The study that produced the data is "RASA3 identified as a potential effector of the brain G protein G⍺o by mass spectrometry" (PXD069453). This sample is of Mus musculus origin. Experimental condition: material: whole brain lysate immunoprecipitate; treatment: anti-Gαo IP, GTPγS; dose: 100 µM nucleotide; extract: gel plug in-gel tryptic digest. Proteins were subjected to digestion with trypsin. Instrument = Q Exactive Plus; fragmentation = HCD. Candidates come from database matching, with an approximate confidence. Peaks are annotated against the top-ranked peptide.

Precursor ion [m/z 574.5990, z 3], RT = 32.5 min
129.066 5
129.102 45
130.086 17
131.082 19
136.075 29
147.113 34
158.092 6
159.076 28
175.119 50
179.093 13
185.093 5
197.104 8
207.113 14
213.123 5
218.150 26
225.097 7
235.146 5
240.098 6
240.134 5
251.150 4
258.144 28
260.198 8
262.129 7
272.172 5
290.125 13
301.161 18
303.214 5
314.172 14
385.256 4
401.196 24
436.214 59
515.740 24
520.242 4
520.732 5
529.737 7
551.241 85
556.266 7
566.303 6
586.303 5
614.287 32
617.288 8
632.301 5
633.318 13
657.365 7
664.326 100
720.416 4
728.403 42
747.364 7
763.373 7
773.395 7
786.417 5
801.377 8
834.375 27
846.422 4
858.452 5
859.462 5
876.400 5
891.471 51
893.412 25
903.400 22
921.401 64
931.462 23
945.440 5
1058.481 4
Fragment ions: Imm-Y (136.075), y(1)-NH3 (158.092), y(1) (175.119), internal PS (185.093), internal SH-CO (197.104), internal SH (225.097), internal HL (251.150), b(3) (301.161), y(7) 2+ (401.196), y(4) (436.214), b(10)-H2O 2+ (520.732), b(10) 2+ (529.737), y(5) (551.241), b(6) (614.287), y(6) (664.326), y(7) (801.377), b(8) (834.375), a(9) (893.412), b(9)-H2O (903.400), b(9) (921.401), y(9) (945.440)
Assignment: SGRPSEYGSHLN[Deamidated]SSSR
Reliability: 0.99
Other possibilities: none found
Error: -0.8 ppm; Intensity explained: 51%; Cleavages seen: 9 of 15; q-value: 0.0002; Source protein: Leucine rich repeat (in FLII) interacting protein 1 (Lrrfip1, A0A087WSF5); Protein positions: 133-148; Taxon: Mus musculus; Measured neutral mass: 1720.775 Da; Residues the ladder does not order: S1-R3, P4-E6